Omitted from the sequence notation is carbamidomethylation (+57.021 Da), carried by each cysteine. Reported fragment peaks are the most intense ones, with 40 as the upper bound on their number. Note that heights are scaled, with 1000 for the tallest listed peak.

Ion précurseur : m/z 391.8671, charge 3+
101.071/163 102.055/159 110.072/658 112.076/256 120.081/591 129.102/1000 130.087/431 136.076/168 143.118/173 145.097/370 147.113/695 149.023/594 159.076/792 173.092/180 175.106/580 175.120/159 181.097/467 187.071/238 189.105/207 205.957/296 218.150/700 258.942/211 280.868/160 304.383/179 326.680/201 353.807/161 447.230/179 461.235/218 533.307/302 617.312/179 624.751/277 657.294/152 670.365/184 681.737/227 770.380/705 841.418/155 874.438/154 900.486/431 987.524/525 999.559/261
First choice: DALRQEGADAK
Posterior probability: 99%
Also possible: -
Modified residues: none
Monoisotopic mass: 1172.5786 Da
Precursor mass error: +0.8 ppm
Cleavages seen: 7 of 10
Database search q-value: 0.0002
Annotation:
ion	m/z
y1-H2O	129.102
a2	159.076
b7	770.380
y2	218.150
y1	147.113
y9	987.524
y1-NH3	130.087
b2	187.071
y5	461.235
Q immonium	101.071
E immonium	102.055
b8	841.418
y8	874.438

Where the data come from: Protease: trypsin. Fragment peaks have been charge-reduced to 1+ wherever their charge could be determined.